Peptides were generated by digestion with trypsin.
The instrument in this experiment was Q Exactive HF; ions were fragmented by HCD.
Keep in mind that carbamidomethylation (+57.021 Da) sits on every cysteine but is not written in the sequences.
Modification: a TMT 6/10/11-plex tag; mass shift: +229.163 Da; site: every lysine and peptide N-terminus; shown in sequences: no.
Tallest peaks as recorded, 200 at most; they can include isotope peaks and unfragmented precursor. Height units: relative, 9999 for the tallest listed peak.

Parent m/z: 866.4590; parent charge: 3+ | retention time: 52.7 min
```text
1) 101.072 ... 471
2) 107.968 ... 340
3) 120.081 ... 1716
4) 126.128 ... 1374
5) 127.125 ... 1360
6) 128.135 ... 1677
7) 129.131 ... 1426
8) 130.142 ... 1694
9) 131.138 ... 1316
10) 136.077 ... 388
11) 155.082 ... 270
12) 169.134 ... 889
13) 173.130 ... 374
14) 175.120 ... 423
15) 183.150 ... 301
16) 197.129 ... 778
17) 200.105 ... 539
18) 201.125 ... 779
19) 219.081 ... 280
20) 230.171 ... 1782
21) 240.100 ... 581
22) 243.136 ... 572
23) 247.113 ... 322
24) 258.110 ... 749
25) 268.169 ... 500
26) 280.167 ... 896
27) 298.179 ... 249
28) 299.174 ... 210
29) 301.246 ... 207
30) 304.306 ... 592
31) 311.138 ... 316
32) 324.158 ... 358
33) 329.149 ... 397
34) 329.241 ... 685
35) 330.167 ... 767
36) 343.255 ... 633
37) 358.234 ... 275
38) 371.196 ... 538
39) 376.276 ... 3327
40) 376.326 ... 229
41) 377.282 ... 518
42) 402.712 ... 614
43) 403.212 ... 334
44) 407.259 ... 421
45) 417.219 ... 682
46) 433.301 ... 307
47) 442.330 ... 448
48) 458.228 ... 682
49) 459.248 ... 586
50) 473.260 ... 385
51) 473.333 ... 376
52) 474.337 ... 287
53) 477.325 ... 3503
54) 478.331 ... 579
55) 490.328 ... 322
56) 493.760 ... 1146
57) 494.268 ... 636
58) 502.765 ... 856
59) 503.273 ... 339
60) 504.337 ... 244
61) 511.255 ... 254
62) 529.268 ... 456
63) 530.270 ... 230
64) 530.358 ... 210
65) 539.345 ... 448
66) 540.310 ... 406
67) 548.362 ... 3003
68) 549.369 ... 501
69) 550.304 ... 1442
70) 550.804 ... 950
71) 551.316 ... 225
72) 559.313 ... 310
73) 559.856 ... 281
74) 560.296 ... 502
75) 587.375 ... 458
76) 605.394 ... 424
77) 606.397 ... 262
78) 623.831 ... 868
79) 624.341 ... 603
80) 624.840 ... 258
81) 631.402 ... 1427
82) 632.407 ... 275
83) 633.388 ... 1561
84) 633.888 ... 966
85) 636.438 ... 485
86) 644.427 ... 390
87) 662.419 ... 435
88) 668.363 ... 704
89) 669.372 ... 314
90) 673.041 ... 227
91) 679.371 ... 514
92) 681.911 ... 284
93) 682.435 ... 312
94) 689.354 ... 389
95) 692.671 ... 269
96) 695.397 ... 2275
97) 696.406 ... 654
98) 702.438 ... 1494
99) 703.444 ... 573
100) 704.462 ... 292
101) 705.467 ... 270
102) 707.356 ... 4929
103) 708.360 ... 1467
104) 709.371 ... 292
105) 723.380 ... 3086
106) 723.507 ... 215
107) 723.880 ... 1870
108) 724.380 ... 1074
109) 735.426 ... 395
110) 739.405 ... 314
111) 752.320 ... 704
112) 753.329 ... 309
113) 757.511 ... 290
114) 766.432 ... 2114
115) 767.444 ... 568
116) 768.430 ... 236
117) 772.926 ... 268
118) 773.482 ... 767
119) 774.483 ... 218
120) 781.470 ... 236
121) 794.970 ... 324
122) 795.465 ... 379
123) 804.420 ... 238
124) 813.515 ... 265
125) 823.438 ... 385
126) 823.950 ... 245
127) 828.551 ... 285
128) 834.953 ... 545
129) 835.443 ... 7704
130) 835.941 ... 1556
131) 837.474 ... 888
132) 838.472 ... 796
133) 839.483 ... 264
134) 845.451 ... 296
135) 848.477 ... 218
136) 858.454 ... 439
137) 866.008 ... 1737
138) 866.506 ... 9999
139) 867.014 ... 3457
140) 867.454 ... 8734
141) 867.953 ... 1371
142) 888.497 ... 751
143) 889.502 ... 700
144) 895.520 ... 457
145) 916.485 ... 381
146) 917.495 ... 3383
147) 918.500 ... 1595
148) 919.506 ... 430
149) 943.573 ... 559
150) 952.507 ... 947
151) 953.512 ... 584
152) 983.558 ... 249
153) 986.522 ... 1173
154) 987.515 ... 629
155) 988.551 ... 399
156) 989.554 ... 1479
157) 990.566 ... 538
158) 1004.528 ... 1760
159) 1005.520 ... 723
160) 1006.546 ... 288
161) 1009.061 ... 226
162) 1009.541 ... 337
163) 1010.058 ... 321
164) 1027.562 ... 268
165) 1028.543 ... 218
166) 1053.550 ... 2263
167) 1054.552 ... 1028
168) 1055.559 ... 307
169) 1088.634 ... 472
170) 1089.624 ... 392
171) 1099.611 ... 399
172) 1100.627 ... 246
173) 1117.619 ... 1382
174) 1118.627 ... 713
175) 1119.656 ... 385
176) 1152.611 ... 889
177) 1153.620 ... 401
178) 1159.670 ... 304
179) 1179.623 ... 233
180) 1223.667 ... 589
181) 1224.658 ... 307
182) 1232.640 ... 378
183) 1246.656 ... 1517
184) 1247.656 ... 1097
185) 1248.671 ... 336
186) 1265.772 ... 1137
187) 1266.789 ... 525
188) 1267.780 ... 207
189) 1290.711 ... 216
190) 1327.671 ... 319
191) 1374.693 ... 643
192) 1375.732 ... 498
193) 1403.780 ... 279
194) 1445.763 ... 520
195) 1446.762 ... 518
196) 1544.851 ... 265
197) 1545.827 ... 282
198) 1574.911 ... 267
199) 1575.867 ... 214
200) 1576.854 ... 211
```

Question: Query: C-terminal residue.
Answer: Lysine, K.

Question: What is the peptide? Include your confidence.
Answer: QDSFPISLEQAVTDAAM[+15.9949]ATK, secure, 99%

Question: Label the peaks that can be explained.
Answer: 101.07 immonium Q, 120.08 immonium F, 126.13 reporter, 127.13 reporter, 128.14 reporter, 129.13 reporter, 130.14 reporter, 131.14 reporter, 173.13 internal IS-CO, 200.11 internal QA, 201.13 internal IS, 219.08 internal AM[+15.9949], 230.17 intact tag, 240.10 internal EQ-H2O, 243.14 internal LE, 258.11 internal EQ, 280.17 internal PIS-H2O, 298.18 internal PIS, 299.17 internal QAV, 311.14 internal EQA-H2O, 329.15 internal EQA, 330.17 internal SLE, 358.23 b1, 371.20 internal LEQ, 376.28 y1, 377.28 y1 M+1, 458.23 internal SLEQ, 473.26 b2, 477.33 y2, 478.33 y2 M+1, 530.36 y3-H2O, 548.36 y3, 549.37 y3 M+1, 560.30 b3, 631.40 y4-CH4SO, 632.41 y4-CH4SO M+1, 668.36 internal PISLEQ, 669.37 internal PISLEQ M+1, 689.35 b4-H2O, 695.40 y4, 696.41 y4 M+1, 702.44 y5-CH4SO, 703.44 y5-CH4SO M+1, 707.36 b4, 708.36 b4 M+1, 766.43 y5, 804.42 b5, 837.47 y6, 838.47 y6 M+1, 888.50 y7-CH4SO, 889.50 a6, 917.50 b6, 918.50 b6 M+1, 919.51 b6 M+2, 952.51 y7, 953.51 y7 M+1, 986.52 b7-H2O, 989.55 y8-CH4SO, 990.57 y8-CH4SO M+1, 1004.53 b7, 1053.55 y8, 1054.55 y8 M+1, 1055.56 y8 M+2, 1089.62 a8, 1099.61 b8-H2O, 1117.62 b8, 1118.63 b8 M+1, 1152.61 y9, 1153.62 y9 M+1, 1223.67 y10, 1246.66 b9, 1247.66 b9 M+1, 1374.69 b10, 1445.76 b11, 1446.76 b11 M+1

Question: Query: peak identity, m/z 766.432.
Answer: mz=766.432; ion=y5; description=the last 5 residues (AMATK), charge 1+